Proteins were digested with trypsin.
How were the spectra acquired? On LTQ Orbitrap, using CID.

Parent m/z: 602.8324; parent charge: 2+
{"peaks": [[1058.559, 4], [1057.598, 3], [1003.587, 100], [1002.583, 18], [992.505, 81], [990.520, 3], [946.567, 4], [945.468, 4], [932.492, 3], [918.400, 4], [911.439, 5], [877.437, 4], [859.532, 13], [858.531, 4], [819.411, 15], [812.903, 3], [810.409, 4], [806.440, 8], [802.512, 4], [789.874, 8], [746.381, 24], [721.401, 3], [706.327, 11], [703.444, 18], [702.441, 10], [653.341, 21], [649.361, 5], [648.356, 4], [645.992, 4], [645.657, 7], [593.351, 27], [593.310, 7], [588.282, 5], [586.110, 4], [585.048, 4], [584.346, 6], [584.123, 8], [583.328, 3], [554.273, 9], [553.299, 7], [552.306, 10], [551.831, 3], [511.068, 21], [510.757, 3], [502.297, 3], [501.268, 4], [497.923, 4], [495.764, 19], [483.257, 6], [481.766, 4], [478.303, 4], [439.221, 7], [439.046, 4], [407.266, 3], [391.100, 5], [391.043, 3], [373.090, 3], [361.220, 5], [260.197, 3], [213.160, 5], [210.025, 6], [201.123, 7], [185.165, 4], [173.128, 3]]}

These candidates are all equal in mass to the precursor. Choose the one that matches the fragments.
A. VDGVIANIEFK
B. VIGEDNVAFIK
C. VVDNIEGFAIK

The answer is B.

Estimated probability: 0.99
Annotated peaks:
| m/z | ion |
|---|---|
| 185.165 | a2 |
| 213.160 | b2 |
| 260.197 | y2 |
| 407.266 | y3 |
| 478.303 | y4 |
| 553.299 | y10 2+ |
| 806.440 | y7 |
| 945.468 | b9 |
| 992.505 | y9 |
| 1058.559 | b10 |